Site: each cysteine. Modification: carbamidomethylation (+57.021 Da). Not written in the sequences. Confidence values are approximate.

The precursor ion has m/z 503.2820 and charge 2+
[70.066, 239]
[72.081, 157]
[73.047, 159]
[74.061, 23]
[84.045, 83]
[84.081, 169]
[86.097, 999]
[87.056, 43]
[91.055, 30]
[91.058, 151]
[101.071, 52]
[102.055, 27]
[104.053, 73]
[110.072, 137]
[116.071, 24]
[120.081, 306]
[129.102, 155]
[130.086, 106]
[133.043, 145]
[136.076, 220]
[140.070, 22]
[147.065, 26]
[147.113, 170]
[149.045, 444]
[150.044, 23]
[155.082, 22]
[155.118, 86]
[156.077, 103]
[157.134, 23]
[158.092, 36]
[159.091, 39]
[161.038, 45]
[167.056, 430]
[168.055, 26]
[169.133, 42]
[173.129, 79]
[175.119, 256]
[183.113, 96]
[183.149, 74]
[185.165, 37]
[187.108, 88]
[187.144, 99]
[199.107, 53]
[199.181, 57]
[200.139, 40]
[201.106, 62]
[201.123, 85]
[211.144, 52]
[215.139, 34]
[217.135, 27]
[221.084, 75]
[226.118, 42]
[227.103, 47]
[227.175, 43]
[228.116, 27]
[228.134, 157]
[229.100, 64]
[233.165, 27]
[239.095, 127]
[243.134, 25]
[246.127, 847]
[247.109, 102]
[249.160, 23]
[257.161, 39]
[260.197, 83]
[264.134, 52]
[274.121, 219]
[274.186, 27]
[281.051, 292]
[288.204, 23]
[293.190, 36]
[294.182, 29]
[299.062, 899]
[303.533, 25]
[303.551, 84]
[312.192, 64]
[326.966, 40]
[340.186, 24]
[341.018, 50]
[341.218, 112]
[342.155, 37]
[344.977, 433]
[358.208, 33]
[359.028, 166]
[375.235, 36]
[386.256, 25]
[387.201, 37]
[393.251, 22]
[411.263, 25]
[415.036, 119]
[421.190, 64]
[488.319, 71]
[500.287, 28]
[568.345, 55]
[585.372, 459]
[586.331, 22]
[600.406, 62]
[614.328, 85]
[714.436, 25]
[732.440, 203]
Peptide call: CLFPLTVR
Conf.: 0.99
Molecular formula: C46H76N12O11S
Monoisotopic mass: 1004.5477 Da
Bond coverage: 6 of 7
Source protein: tRNA(Ile)-lysidine synthase (tilS, Q99W94)
Position in protein: 354-361
Measured neutral mass: 1004.549 Da
Order not fixed by the main ion series: C1-L2
Annotated peaks:
| m/z | ion |
|---|---|
| 70.066 | imm P |
| 72.081 | imm V |
| 74.061 | imm T |
| 86.097 | imm L/I |
| 120.081 | imm F |
| 133.043 | a1 |
| 158.092 | y1-NH3 |
| 175.119 | y1 |
| 246.127 | a2 |
| 257.161 | y2-NH3 |
| 274.121 | b2 |
| 274.186 | y2 |
| 293.190 | y5(2+) |
| 294.182 | int. PLT-H2O |
| 312.192 | int. PLT |
| 358.208 | y3-NH3 |
| 375.235 | y3 |
| 411.263 | int. PLTV |
| 421.190 | b3 |
| 488.319 | y4 |
| 568.345 | y5-NH3 |
| 585.372 | y5 |
| 714.436 | y6-H2O |
| 732.440 | y6 |

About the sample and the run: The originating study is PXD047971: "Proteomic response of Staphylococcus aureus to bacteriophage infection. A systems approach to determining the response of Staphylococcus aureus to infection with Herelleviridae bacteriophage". In terms of species, the sample is from Staphylococcus aureus. Conditions of this sample: strain: SA191REV (sequence type 239); material: cells; medium: LB. Enzyme: trypsin. Spectra were acquired on Q Exactive HF.